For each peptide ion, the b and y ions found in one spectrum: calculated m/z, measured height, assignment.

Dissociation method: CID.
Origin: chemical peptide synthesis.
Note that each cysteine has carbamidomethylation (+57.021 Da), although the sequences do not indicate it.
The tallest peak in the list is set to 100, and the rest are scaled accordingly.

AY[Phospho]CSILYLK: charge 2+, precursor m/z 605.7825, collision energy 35
m/z 260.197 I 19 y(2)
m/z 315.074 I 47 b(2)
m/z 423.260 I 57 y(3)
m/z 448.749 I 2 y(7)++
m/z 475.105 I 24 b(3)
m/z 536.344 I 65 y(4)
m/z 562.137 I 8 b(4)
m/z 570.264 I 6 y(8)++
m/z 649.428 I 15 y(5)
m/z 675.221 I 10 b(5)
m/z 736.460 I 47 y(6)
m/z 788.305 I 22 b(6)
m/z 896.491 I 100 y(7)
m/z 951.368 I 22 b(7)
m/z 1064.452 I 14 b(8)
m/z 1139.521 I 3 y(8)

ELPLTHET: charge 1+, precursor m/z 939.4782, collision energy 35
m/z 386.167 I 16 y(3)
m/z 487.215 I 14 y(4)
m/z 554.318 I 1 b(5)
m/z 600.299 I 2 y(5)
m/z 691.377 I 17 b(6)
m/z 697.352 I 100 y(6)
m/z 810.436 I 10 y(7)
m/z 820.420 I 62 b(7)

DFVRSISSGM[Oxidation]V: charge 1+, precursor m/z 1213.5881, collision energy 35
m/z 496.207 I 2 y(5)
m/z 518.272 I 5 b(4)
m/z 605.304 I 3 b(5)
m/z 696.323 I 2 y(7)
m/z 718.388 I 3 b(6)
m/z 852.424 I 2 y(8)
m/z 892.452 I 3 b(8)
m/z 949.474 I 6 b(9)
m/z 1096.509 I 23 b(10)
m/z 1098.561 I 100 y(10)

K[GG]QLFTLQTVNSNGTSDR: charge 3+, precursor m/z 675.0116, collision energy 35
m/z 239.616 I 1 y(4)++
m/z 290.146 I 3 y(2)
m/z 325.149 I 3 y(6)++
m/z 368.665 I 2 y(7)++
m/z 371.204 I 6 b(2)
m/z 377.178 I 9 y(3)
m/z 423.248 I 5 b(6)++
m/z 425.686 I 5 y(8)++
m/z 475.220 I 8 y(9)++
m/z 478.226 I 14 y(4)
m/z 484.288 I 12 b(3)
m/z 487.277 I 16 b(7)++
m/z 525.744 I 12 y(10)++
m/z 535.247 I 19 y(5)
m/z 537.801 I 29 b(8)++
m/z 587.335 I 39 b(9)++
m/z 589.773 I 24 y(11)++
m/z 631.356 I 19 b(4)
m/z 644.356 I 26 b(10)++
m/z 646.315 I 11 y(12)++
m/z 649.290 I 18 y(6)
m/z 687.872 I 8 b(11)++
m/z 696.839 I 3 y(13)++
m/z 732.404 I 9 b(5)
m/z 736.322 I 35 y(7)
m/z 744.894 I 9 b(12)++
m/z 770.374 I 7 y(14)++
m/z 773.405 I 8 b(13)++
m/z 823.928 I 6 b(14)++
m/z 826.916 I 4 y(15)++
m/z 845.488 I 21 b(6)
m/z 850.365 I 100 y(8)
m/z 867.444 I 4 b(15)++
m/z 890.945 I 4 y(16)++
m/z 924.958 I 4 b(16)++
m/z 949.433 I 15 y(9)
m/z 973.547 I 13 b(7)
m/z 1050.481 I 11 y(10)
m/z 1074.594 I 7 b(8)
m/z 1173.663 I 8 b(9)
m/z 1178.540 I 2 y(11)

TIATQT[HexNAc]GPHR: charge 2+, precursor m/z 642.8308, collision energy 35
m/z 215.139 I 15 b(2)
m/z 286.176 I 15 b(3)
m/z 312.178 I 2 y(2)
m/z 387.224 I 11 b(4)
m/z 409.231 I 25 y(3)
m/z 466.252 I 39 y(4)
m/z 500.246 I 25 y(7)++
m/z 515.282 I 18 b(5)
m/z 535.765 I 100 y(8)++
m/z 770.379 I 36 y(5)
m/z 819.409 I 4 b(6)
m/z 898.438 I 20 y(6)
m/z 999.485 I 17 y(7)
m/z 1070.522 I 38 y(8)
m/z 1110.543 I 14 b(9)

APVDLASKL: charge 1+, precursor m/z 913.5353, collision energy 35
m/z 268.166 I 2 b(3)
m/z 347.229 I 4 y(3)
m/z 383.193 I 12 b(4)
m/z 418.266 I 7 y(4)
m/z 496.277 I 33 b(5)
m/z 531.350 I 16 y(5)
m/z 567.314 I 55 b(6)
m/z 646.377 I 21 y(6)
m/z 654.346 I 30 b(7)
m/z 745.445 I 4 y(7)
m/z 782.441 I 100 b(8)
m/z 842.498 I 3 y(8)

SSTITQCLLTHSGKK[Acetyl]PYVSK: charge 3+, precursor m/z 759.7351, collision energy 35
m/z 234.145 I 2 y(2)
m/z 276.119 I 2 b(3)
m/z 389.203 I 2 b(4)
m/z 474.779 I 1 y(8)++
m/z 490.251 I 2 b(5)
m/z 518.295 I 3 y(9)++
m/z 586.825 I 5 y(10)++
m/z 593.329 I 6 y(5)
m/z 618.309 I 2 b(6)
m/z 621.811 I 3 b(11)++
m/z 637.349 I 4 y(11)++
m/z 665.327 I 2 b(12)++
m/z 693.891 I 7 y(12)++
m/z 750.433 I 30 y(13)++
m/z 763.435 I 1 y(6)
m/z 778.340 I 2 b(7)
m/z 830.448 I 17 y(14)++
m/z 842.938 I 4 b(15)++
m/z 891.530 I 1 y(7)
m/z 894.477 I 24 y(15)++
m/z 945.001 I 100 y(16)++
m/z 948.551 I 3 y(8)
m/z 972.996 I 2 b(17)++
m/z 1001.543 I 23 y(17)++
m/z 1022.530 I 8 b(18)++
m/z 1035.583 I 2 y(9)
m/z 1052.067 I 19 y(18)++
m/z 1066.046 I 8 b(19)++
m/z 1095.583 I 1 y(19)++
m/z 1105.556 I 1 b(10)
m/z 1242.615 I 1 b(11)

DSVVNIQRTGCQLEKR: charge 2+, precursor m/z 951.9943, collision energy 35
m/z 303.214 I 5 y(2)
m/z 615.798 I 3 b(11)++
m/z 628.330 I 1 b(6)
m/z 673.399 I 1 y(5)
m/z 694.875 I 1 y(11)++
m/z 751.896 I 1 y(12)++
m/z 801.431 I 1 y(13)++
m/z 864.939 I 4 b(15)++
m/z 890.451 I 4 y(7)
m/z 894.481 I 100 y(15)++
m/z 912.490 I 7 b(8)
m/z 991.499 I 5 y(8)
m/z 1358.648 I 1 b(12)
m/z 1471.732 I 1 b(13)
m/z 1600.775 I 15 b(14)
m/z 1601.854 I 5 y(13)
m/z 1728.870 I 18 b(15)

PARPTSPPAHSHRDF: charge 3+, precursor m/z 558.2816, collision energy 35
m/z 287.640 I 5 y(4)++
m/z 325.198 I 4 b(3)
m/z 331.156 I 5 y(5)++
m/z 354.195 I 11 b(7)++
m/z 399.686 I 24 y(6)++
m/z 402.722 I 17 b(8)++
m/z 435.204 I 4 y(7)++
m/z 437.214 I 15 y(3)
m/z 438.240 I 9 b(9)++
m/z 483.731 I 20 y(8)++
m/z 506.770 I 57 b(10)++
m/z 523.299 I 31 b(5)
m/z 532.257 I 100 y(9)++
m/z 550.286 I 17 b(11)++
m/z 574.273 I 33 y(4)
m/z 575.773 I 12 y(10)++
m/z 610.331 I 79 b(6)
m/z 661.305 I 96 y(5)
m/z 674.823 I 8 y(12)++
m/z 696.866 I 5 b(13)++
m/z 707.383 I 19 b(7)
m/z 788.392 I 3 y(14)++
m/z 798.364 I 36 y(6)
m/z 869.401 I 13 y(7)
m/z 875.473 I 61 b(9)
m/z 966.454 I 24 y(8)
m/z 1012.532 I 1 b(10)
m/z 1063.507 I 5 y(9)

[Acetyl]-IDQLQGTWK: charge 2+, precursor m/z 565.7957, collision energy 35
m/z 271.129 I 4 b(2)
m/z 333.192 I 19 y(2)
m/z 399.187 I 18 b(3)
m/z 430.735 I 9 y(7)++
m/z 434.240 I 9 y(3)
m/z 488.248 I 100 y(8)++
m/z 491.261 I 65 y(4)
m/z 512.271 I 60 b(4)
m/z 619.320 I 44 y(5)
m/z 640.330 I 14 b(5)
m/z 697.352 I 9 b(6)
m/z 732.404 I 19 y(6)
m/z 798.399 I 17 b(7)
m/z 860.462 I 5 y(7)
m/z 975.489 I 12 y(8)
m/z 984.479 I 5 b(8)

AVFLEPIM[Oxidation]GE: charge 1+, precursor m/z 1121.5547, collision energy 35
m/z 352.117 I 4 y(3)
m/z 465.201 I 1 y(4)
m/z 560.308 I 4 b(5)
m/z 562.254 I 100 y(5)
m/z 657.361 I 2 b(6)
m/z 691.297 I 11 y(6)
m/z 770.445 I 11 b(7)
m/z 804.381 I 11 y(7)
m/z 917.480 I 37 b(8)
m/z 951.449 I 19 y(8)
m/z 974.502 I 46 b(9)

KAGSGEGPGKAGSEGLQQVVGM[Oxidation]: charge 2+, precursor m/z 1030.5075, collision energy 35
m/z 421.212 I 2 y(4)
m/z 530.257 I 10 b(6)
m/z 549.270 I 3 y(5)
m/z 587.278 I 5 b(7)
m/z 684.331 I 3 b(8)
m/z 737.372 I 2 y(15)++
m/z 741.353 I 5 b(9)
m/z 756.376 I 5 b(17)++
m/z 820.405 I 8 b(18)++
m/z 847.434 I 10 y(8)
m/z 869.448 I 46 b(10)
m/z 902.431 I 10 y(19)++
m/z 919.474 I 100 b(20)++
m/z 930.941 I 8 y(20)++
m/z 940.485 I 7 b(11)
m/z 947.984 I 31 b(21)++
m/z 966.460 I 30 y(21)++
m/z 976.477 I 3 y(9)
m/z 997.506 I 7 b(12)
m/z 1084.538 I 3 b(13)
m/z 1120.530 I 5 y(11)
m/z 1191.567 I 5 y(12)
m/z 1213.581 I 18 b(14)
m/z 1270.602 I 3 b(15)
m/z 1383.686 I 10 b(16)
m/z 1473.737 I 5 y(15)
m/z 1511.745 I 8 b(17)
m/z 1530.758 I 10 y(16)
m/z 1639.803 I 5 b(18)
m/z 1738.872 I 2 b(19)